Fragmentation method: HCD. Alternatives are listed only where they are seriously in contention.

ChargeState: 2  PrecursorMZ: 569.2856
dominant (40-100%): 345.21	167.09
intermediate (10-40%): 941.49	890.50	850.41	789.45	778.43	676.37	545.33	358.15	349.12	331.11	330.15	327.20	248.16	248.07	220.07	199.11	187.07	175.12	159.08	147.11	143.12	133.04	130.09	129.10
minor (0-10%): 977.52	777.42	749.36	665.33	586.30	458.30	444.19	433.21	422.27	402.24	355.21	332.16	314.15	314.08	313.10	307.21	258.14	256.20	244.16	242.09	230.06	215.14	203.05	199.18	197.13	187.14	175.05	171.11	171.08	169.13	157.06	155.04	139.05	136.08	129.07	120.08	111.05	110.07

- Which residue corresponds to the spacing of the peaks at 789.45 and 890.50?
  The distance between the peaks is 101.05, which fits the residue mass of threonine (T), 101.05.

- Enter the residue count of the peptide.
  10 residues.

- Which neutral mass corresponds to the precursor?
  With 1.00728 as the proton mass, (m/z − 1.00728) × 2 = 1136.557 Da.

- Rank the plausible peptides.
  {"C(cam)STLMSLPTK": "99%"}

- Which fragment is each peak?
  129.10 [y1-H2O], 130.09 [y1-NH3], 133.04 [a1], 147.11 [y1], 171.11 [internal PT-CO], 187.14 [internal TL-CO], 197.13 [internal TL-H2O], 199.11 [internal PT], 215.14 [internal TL], 220.07 [a2], 230.06 [b2-H2O], 248.07 [b2], 248.16 [y2], 314.15 [internal LMS-H2O], 327.20 [y3-H2O], 331.11 [b3-H2O], 332.16 [internal LMS], 345.21 [y3], 349.12 [b3], 433.21 [internal STLM], 444.19 [b4-H2O], 458.30 [y4], 545.33 [y5], 676.37 [y6], 789.45 [y7], 890.50 [y8]

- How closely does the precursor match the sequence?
  Theory gives m/z 569.2858; the error is then -0.3 ppm.

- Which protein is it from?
  Putative neutrophil cytosol factor 1C (NCF1C, A8MVU1), residues 74 to 83 (shared; other genes: 1).

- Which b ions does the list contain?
  b2 and b3.